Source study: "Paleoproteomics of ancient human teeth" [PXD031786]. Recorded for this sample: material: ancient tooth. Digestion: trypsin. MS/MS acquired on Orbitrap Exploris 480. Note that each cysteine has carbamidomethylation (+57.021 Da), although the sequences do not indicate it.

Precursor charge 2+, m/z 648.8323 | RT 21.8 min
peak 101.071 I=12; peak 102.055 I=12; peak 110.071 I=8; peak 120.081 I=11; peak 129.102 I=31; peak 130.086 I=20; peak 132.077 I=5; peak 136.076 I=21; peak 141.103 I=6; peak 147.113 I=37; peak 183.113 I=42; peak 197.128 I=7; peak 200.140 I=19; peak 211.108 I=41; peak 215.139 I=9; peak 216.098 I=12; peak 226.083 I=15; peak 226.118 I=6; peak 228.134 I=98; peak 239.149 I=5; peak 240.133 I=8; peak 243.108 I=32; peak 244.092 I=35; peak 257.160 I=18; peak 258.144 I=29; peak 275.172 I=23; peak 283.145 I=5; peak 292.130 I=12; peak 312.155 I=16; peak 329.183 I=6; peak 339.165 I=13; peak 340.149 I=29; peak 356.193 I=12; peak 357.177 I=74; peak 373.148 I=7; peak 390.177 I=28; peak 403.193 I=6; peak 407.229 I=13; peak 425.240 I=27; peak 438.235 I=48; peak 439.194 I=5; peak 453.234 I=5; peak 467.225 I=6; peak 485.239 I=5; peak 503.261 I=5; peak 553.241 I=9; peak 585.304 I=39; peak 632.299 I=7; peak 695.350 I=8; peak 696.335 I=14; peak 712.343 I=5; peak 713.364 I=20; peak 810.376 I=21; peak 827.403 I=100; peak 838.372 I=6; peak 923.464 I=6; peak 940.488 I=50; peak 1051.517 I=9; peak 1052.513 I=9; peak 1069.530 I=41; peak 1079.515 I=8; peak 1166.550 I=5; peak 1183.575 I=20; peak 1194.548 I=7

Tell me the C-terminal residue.
The residue is lysine (K).

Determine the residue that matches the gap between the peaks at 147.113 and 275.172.
Spacing 128.059 -> glutamine (Q), residue mass 128.059.

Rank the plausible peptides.
LNEINQFYQK (confidence 0.99)

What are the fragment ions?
{"immonium Q": 101.07, "immonium E": 102.06, "immonium F": 120.08, "y(1)-18": 129.10, "y(1)-17": 130.09, "immonium Y": 136.08, "y(1)": 147.11, "a(2)": 200.14, "b(2)-17": 211.11, "NE-28 internal": 216.10, "NE-18 internal": 226.08, "b(2)": 228.13, "NQ internal": 243.11, "NE internal": 244.09, "y(2)-18": 257.16, "y(2)-17": 258.14, "y(2)": 275.17, "YQ internal": 292.13, "a(3)": 329.18, "b(3)-18": 339.17, "b(3)-17": 340.15, "INQ internal": 356.19, "b(3)": 357.18, "NQF internal": 390.18, "y(3)": 438.24, "QFY internal": 439.19, "b(4)-17": 453.23, "EINQ internal": 485.24, "INQF internal": 503.26, "NQFY internal": 553.24, "y(4)": 585.30, "y(5)-17": 696.34, "y(5)": 713.36, "y(6)-17": 810.38, "y(6)": 827.40, "y(7)-17": 923.46, "y(7)": 940.49, "y(8)-18": 1051.52, "y(8)-17": 1052.51, "y(8)": 1069.53, "y(9)-17": 1166.55, "y(9)": 1183.58}

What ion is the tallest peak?
The peak at m/z 827.403 is the ion y(6), which here means the last 6 residues (NQFYQK), charge 1+.

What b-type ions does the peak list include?
b2 and b3.

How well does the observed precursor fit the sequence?
Using the theoretical m/z of 648.8328, one obtains an error of -0.7 ppm.